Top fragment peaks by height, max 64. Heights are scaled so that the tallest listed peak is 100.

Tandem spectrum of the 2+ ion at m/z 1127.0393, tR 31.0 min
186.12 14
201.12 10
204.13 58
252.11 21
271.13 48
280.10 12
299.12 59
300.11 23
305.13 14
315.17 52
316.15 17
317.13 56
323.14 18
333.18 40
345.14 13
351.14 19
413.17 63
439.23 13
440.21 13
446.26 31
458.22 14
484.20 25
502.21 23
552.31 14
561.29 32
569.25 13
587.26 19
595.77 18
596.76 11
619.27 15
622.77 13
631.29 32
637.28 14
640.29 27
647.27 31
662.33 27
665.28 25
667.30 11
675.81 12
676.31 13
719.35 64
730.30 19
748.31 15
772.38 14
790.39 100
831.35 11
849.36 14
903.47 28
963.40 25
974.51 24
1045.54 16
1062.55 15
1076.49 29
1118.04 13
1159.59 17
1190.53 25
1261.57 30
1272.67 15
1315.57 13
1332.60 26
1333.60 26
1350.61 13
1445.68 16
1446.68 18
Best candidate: (+42.01)-HHNAYTTNLNAAIAGTDLEGK
Chance of being right: 80%
Not ruled out: another sequence or form [20%]
Ion assignments:
y2 204.13
y3 333.18
y4 446.26
y5 561.29
y6 662.33
y7 719.35
y8 790.39
y9 903.47
y10 974.51
y11 1045.54
y12 1159.59
y13 1272.67
b2 317.13
b4 502.21
b5 665.28
b11++ 640.29
b12 1350.61
b12++ 675.81
y2-H2O 186.12
y3-H2O 315.17
y3-NH3 316.15
y8-H2O 772.38
b2-H2O 299.12
b3-H2O 413.17
b4-H2O 484.20
b5-H2O 647.27
b6-H2O 748.31
b7-H2O 849.36
b8-H2O 963.40
b9-H2O 1076.49
b10-H2O 1190.53
b10-H2O++ 595.77
b11-H2O 1261.57
b11-H2O++ 631.29
b12-H2O 1332.60
b12-NH3 1333.60
b12-NH3++ 667.30
b13-H2O 1445.68
b13-NH3 1446.68
a5 637.28
prec-H2O++ 1118.04
internal HN 252.11
internal HNA 323.14
internal AGTD 345.14
b12++ iso1 676.31

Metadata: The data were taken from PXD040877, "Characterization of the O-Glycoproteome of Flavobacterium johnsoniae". The sample under study is from Flavobacterium johnsoniae UW101. Experimental condition: strain: UW101; material: soluble fraction; extract: SDS-PAGE gel bands, trypsin digest. The digestion used trypsin. Acquisition was done on Orbitrap Fusion Lumos.